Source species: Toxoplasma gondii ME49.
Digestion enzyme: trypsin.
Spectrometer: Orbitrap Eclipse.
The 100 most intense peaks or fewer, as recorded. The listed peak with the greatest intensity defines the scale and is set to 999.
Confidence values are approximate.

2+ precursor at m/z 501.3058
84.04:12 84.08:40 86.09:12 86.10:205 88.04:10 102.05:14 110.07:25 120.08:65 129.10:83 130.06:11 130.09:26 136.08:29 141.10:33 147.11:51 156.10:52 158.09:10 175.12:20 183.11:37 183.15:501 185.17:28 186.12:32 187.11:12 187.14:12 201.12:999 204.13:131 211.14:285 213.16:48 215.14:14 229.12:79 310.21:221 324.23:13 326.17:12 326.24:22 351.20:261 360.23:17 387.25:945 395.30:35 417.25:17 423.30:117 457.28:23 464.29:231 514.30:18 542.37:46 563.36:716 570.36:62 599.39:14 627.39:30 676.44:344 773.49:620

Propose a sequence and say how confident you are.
{"DIPIVLFGK": 0.99}

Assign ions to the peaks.
147.11 (y1 +K); 204.13 (y2 +G); 351.20 (y3 +F); 464.29 (y4 +L); 563.36 (y5 +V); 676.44 (y6 +I); 773.49 (y7 +P); 387.25 (y7++); 229.12 (b2 +DI); 326.17 (b3 +P); 129.10 (y1-H2O); 130.09 (y1-NH3); 186.12 (y2-H2O); 187.11 (y2-NH3); 88.04 (a1); 201.12 (a2); 183.15 (int. IP-CO); 185.17 (int. IV-CO); 211.14 (int. IP); 213.16 (int. IV); 310.21 (int. PIV); 324.23 (int. IPI); 326.24 (int. IVL); 360.23 (int. VLF); 417.25 (int. VLFG); 423.30 (int. IPIV); 570.36 (int. PIVLF); 627.39 (int. PIVLFG); 84.08 (imm(K-NH3)); 86.10 (imm(L/I)); 120.08 (imm(F))